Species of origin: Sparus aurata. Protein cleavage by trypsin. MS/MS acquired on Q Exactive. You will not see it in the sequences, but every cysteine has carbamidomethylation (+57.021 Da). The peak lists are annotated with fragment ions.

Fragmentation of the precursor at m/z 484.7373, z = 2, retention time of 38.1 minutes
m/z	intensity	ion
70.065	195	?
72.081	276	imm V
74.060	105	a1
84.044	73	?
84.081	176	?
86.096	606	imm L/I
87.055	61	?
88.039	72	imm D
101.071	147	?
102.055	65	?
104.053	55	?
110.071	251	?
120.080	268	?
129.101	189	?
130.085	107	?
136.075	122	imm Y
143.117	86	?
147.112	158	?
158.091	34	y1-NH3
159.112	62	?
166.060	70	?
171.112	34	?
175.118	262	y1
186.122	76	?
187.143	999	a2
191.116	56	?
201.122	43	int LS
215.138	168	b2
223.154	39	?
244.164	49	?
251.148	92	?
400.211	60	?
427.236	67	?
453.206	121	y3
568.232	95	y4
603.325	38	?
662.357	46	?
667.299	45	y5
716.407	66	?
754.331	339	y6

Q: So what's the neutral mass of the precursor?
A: From (m/z − 1.00728) × 2 we get 967.460 Da.

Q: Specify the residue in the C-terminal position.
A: It is arginine (R).

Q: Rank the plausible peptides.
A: TLSVDYDR
Confidence in the match: confident, 99%
Alternative assignments: none

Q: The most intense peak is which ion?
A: m/z 187.143, ion a2, the first 2 residues (TL), charge 1+, minus CO.

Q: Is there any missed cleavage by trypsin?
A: The peptide contains none.